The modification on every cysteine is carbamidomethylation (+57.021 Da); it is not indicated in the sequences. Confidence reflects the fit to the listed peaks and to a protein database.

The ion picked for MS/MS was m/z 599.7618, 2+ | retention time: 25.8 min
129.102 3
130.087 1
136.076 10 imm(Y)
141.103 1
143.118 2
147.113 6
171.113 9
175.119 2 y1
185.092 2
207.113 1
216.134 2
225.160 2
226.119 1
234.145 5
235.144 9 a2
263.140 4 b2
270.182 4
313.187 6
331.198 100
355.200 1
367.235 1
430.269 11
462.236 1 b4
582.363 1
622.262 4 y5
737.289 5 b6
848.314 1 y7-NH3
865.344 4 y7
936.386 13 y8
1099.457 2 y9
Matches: {"VYAQDCGTER": "very high"}
Molecular formula: C48H75N15O19S
Error: +0.5 ppm
Share of listed intensity explained: 25%
Neutral mass: 1197.509 Da
Specificity: one end was not made by the enzyme
Order not shown by the fragments: G7-E9

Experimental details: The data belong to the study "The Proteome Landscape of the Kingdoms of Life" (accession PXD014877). Recorded for this sample: organism: Gallus gallus; fraction: high-pH fraction 7. Proteins were subjected to digestion with trypsin. Instrument used: Q Exactive. Fragmentation used: HCD.